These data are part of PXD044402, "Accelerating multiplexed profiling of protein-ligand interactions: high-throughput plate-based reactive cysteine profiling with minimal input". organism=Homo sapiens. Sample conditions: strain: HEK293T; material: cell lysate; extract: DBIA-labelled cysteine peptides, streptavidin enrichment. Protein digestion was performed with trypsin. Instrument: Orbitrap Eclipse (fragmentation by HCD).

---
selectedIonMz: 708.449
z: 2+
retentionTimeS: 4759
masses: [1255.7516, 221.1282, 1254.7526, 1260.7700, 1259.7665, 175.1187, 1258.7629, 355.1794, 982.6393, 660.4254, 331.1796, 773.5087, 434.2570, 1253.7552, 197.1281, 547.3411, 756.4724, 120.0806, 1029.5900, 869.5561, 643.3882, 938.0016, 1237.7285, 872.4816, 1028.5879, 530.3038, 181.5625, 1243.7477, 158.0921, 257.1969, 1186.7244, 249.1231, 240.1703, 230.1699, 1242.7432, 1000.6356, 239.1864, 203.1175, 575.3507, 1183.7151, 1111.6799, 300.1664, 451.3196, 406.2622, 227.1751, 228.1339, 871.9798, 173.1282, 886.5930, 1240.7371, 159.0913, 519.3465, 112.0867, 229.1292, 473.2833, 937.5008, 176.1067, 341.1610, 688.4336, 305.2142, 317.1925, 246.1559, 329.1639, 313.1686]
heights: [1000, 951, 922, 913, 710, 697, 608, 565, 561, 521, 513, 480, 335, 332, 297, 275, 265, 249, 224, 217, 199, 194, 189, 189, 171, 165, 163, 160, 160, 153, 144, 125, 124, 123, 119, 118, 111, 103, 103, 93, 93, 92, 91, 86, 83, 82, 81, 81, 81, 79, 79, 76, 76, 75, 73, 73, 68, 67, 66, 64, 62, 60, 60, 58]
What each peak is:
* 112.0867 = Imm-R-NH3
* 158.0921 = y1-NH3
* 175.1187 = y1
* 228.1339 = internal IGG
* 229.1292 = y2-NH3
* 246.1559 = y2
* 300.1664 = y3-NH3
* 305.2142 = intact tag
* 317.1925 = y3
* 406.2622 = a1
* 434.2570 = b1
* 473.2833 = y5
* 519.3465 = a2
* 530.3038 = y6
* 547.3411 = b2
* 643.3882 = y7
* 660.4254 = b3
* 756.4724 = y8
* 773.5087 = b4
* 869.5561 = y9
* 886.5930 = b5
* 982.6393 = y10
* 1000.6356 = b7
Proposed sequence: (tmtpro)-ELLIIGGVAAR
Posterior probability: 0.99
Calculated monoisotopic mass: 1414.8832 Da
Bond coverage: 10 of 10
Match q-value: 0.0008
Precursor neutral mass: 1414.883 Da